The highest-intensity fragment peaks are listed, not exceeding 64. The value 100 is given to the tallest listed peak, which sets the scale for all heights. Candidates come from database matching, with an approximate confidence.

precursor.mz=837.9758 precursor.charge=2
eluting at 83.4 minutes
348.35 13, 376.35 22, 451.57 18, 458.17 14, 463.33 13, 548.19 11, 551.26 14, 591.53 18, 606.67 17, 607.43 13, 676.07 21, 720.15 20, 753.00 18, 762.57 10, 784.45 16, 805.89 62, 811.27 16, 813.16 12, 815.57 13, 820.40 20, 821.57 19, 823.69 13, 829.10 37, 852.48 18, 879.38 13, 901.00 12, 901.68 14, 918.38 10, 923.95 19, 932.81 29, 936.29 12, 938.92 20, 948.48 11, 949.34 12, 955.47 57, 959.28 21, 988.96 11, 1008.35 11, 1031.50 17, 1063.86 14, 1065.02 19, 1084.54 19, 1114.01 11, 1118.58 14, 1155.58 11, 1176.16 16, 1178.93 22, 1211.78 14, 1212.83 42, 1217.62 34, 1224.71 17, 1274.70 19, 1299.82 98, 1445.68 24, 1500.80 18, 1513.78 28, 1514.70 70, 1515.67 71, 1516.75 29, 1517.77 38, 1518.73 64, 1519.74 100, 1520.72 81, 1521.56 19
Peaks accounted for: 458.17 [y4+]; 784.45 [y7+ +NIV]; 955.47 [y9+ +GN]; 1084.54 [y10+ +E]; 1155.58 [y11+ +A]; 1212.83 [y12+ +G]; 1299.82 [y13+ +S]; 376.35 [b1+ +[+304.2071]-A]; 463.33 [b2+ +S]; 591.53 [b4+ +GA]; 720.15 [b5+ +E]; 1118.58 [b9+]; 1217.62 [b10+ +V]; 1274.70 [b11+ +G]; 1500.80 [b13+ +LL]; 348.35 [a1+]; 829.10 [precursor-H2O++]
Peptide matches:
1. [+304.2071]-ASGAEGNNIVGLLR [99%]
PTMs: a TMTpro tag on the N-terminus
Error: -0.9 ppm
Share of listed intensity explained: 29%
Protein match: Hexokinase-4 (Gck, P52792)
Observed mass: 1673.937 Da
Order taken from the database: G6-N7, N8-I9

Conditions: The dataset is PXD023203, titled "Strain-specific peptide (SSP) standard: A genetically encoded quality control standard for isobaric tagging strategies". The sample was prepared from Mus musculus. A TMTpro 16-plex reference sample built from liver proteomes of eight genetically divergent mouse strains serves as a standard to measure reporter-ion interference, using peptides carrying strain-specific missense variants. The same mixed standard was injected in triplicate with three acquisition methods (high-resolution MS2, SPS-MS3, real-time-search MS3), each with and without FAIMS ion mobility. Mouse liver proteins digested with trypsin, peptides labelled with TMTpro 16-plex, pooled 1:1 across channels, C18 SPE; Orbitrap Eclipse LC-MS with hrMS2, SPS-MS3 or RTS-MS3 acquisition, with or without FAIMS. Recorded for this sample: material: liver; mixed channels: liver from 8 mouse strains (129S1/SvImJ, A/J, C57BL/6J, CAST/EiJ, NOD/ShiLtJ, NZO/HlLtJ, PWK/PhJ, WSB/EiJ). The digesting enzyme was trypsin. How were the spectra acquired? On Orbitrap Eclipse, using CID. Fragment masses are of low resolution, good to about 0.5 m/z.